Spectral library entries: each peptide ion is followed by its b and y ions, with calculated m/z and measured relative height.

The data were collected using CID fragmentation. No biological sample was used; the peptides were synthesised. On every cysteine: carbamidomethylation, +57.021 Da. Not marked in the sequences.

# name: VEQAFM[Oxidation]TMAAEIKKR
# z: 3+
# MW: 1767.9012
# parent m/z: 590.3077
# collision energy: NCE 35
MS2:
m=175.119 i=1 = y1+
m=216.158 i=1 = y3++
m=229.118 i=6 = b2+
m=272.700 i=1 = y4++
m=303.214 i=1 = y2+
m=337.221 i=1 = y5++
m=357.177 i=4 = b3+
m=372.740 i=1 = y6++
m=408.259 i=1 = y7++
m=431.309 i=1 = y3+
m=473.779 i=1 = y8++
m=524.303 i=1 = y9++
m=544.393 i=1 = y4+
m=575.282 i=2 = b5+
m=597.820 i=6 = y10++
m=671.354 i=26 = y11++
m=673.436 i=1 = y5+
m=706.873 i=31 = y12++
m=722.318 i=1 = b6+
m=744.473 i=1 = y6+
m=770.902 i=100 = y13++
m=797.902 i=1 = b14++
m=815.510 i=1 = y7+
m=835.424 i=9 = y14++
m=946.550 i=1 = y8+
m=954.406 i=1 = b8+
m=1025.443 i=1 = b9+
m=1096.480 i=1 = b10+
m=1225.523 i=1 = b11+
m=1338.607 i=1 = b12+
END

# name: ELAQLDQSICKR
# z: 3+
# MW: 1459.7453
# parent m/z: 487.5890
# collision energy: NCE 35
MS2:
m=175.119 i=2 = y1+
m=243.134 i=8 = b2+
m=288.668 i=2 = y4++
m=303.214 i=1 = y2+
m=314.171 i=11 = b3+
m=332.184 i=8 = y5++
m=396.213 i=16 = y6++
m=442.230 i=5 = b4+
m=453.727 i=70 = y7++
m=463.245 i=2 = y3+
m=510.269 i=100 = y8++
m=555.314 i=3 = b5+
m=574.298 i=64 = y9++
m=576.329 i=1 = y4+
m=609.817 i=29 = y10++
m=666.359 i=1 = y11++
m=670.341 i=4 = b6+
m=791.419 i=1 = y6+
END

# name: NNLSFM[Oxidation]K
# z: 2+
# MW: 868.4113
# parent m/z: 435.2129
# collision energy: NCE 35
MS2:
m=147.113 i=7 = y1+
m=229.093 i=51 = b2+
m=264.628 i=1 = y4++
m=294.148 i=5 = y2+
m=321.170 i=1 = y5++
m=342.177 i=50 = b3+
m=378.191 i=9 = y6++
m=429.209 i=1 = b4+
m=441.217 i=14 = y3+
m=528.249 i=100 = y4+
m=576.278 i=1 = b5+
m=641.333 i=90 = y5+
m=723.313 i=5 = b6+
m=755.376 i=4 = y6+
END

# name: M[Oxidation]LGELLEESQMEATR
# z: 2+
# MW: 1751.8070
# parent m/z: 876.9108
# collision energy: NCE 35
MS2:
m=261.127 i=4 = b2+
m=276.167 i=6 = y2+
m=318.148 i=2 = b3+
m=347.204 i=22 = y3+
m=447.191 i=13 = b4+
m=476.214 i=25 = y8++
m=476.246 i=25 = y4+
m=560.275 i=22 = b5+
m=597.277 i=1 = y10++
m=607.287 i=34 = y5+
m=673.359 i=30 = b6+
m=718.340 i=5 = y12++
m=735.345 i=22 = y6+
m=746.851 i=10 = y13++
m=802.401 i=33 = b7+
m=803.393 i=16 = y14++
m=822.377 i=64 = y7+
m=931.444 i=24 = b8+
m=951.420 i=53 = y8+
m=1018.476 i=11 = b9+
m=1080.463 i=100 = y9+
m=1146.535 i=12 = b10+
m=1193.547 i=61 = y10+
m=1277.575 i=15 = b11+
m=1306.631 i=30 = y11+
m=1406.618 i=19 = b12+
m=1435.673 i=4 = y12+
m=1477.655 i=9 = b13+
m=1492.695 i=17 = y13+
m=1578.703 i=6 = b14+
m=1605.779 i=1 = y14+
END

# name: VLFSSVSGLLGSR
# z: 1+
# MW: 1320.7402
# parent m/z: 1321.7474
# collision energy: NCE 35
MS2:
m=432.257 i=15 = y4+
m=447.260 i=7 = b4+
m=534.292 i=12 = b5+
m=545.341 i=15 = y5+
m=602.362 i=62 = y6+
m=633.361 i=16 = b6+
m=689.394 i=62 = y7+
m=720.393 i=4 = b7+
m=777.414 i=25 = b8+
m=788.462 i=79 = y8+
m=875.495 i=100 = y9+
m=890.498 i=49 = b9+
m=962.527 i=82 = y10+
m=1003.582 i=27 = b10+
m=1060.604 i=22 = b11+
m=1109.595 i=92 = y11+
m=1147.636 i=14 = b12+
m=1222.679 i=15 = y12+
END

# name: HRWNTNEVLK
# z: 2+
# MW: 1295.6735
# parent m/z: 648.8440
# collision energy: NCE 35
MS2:
m=260.197 i=16 = y2+
m=294.167 i=7 = b2+
m=301.679 i=1 = y5++
m=348.172 i=1 = b5++
m=352.203 i=1 = y6++
m=359.265 i=10 = y3+
m=405.194 i=5 = b6++
m=409.224 i=1 = y7++
m=469.715 i=65 = b7++
m=480.247 i=2 = b3+
m=488.308 i=5 = y4+
m=502.264 i=4 = y8++
m=519.249 i=100 = b8++
m=575.791 i=59 = b9++
m=580.315 i=4 = y9++
m=594.290 i=12 = b4+
m=602.351 i=6 = y5+
m=695.337 i=2 = b5+
m=703.398 i=3 = y6+
m=809.380 i=8 = b6+
m=817.441 i=3 = y7+
m=938.423 i=34 = b7+
m=1003.521 i=16 = y8+
m=1037.491 i=56 = b8+
m=1150.575 i=42 = b9+
m=1159.622 i=1 = y9+
END

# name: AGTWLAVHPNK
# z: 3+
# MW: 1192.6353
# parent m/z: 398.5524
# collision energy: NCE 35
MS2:
m=129.066 i=12 = b2+
m=131.081 i=1 = y2++
m=147.113 i=17 = y1+
m=179.608 i=1 = y3++
m=230.114 i=6 = b3+
m=248.137 i=10 = y4++
m=261.156 i=3 = y2+
m=297.672 i=5 = y5++
m=333.190 i=27 = y6++
m=358.208 i=33 = y3+
m=389.732 i=86 = y7++
m=416.193 i=2 = b4+
m=418.724 i=2 = b8++
m=467.251 i=1 = b9++
m=482.772 i=100 = y8++
m=495.267 i=12 = y4+
m=524.272 i=22 = b10++
m=529.277 i=2 = b5+
m=533.296 i=29 = y9++
m=561.806 i=14 = y10++
m=594.336 i=5 = y5+
m=600.314 i=1 = b6+
m=665.373 i=8 = y6+
m=699.382 i=1 = b7+
m=778.457 i=1 = y7+
m=836.441 i=1 = b8+
m=964.536 i=1 = y8+
END

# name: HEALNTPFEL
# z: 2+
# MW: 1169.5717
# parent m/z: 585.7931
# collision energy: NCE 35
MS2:
m=261.145 i=3 = y2+
m=267.109 i=1 = b2+
m=283.140 i=1 = b5++
m=333.664 i=1 = b6++
m=338.146 i=1 = b3+
m=382.190 i=2 = b7++
m=408.213 i=1 = y3+
m=451.230 i=7 = b4+
m=455.725 i=13 = b8++
m=505.266 i=58 = y4+
m=520.246 i=100 = b9++
m=565.273 i=18 = b5+
m=606.313 i=13 = y5+
m=666.321 i=77 = b6+
m=720.356 i=4 = y6+
m=763.373 i=1 = b7+
m=833.440 i=1 = y7+
m=904.477 i=1 = y8+
m=910.442 i=18 = b8+
m=1039.484 i=14 = b9+
END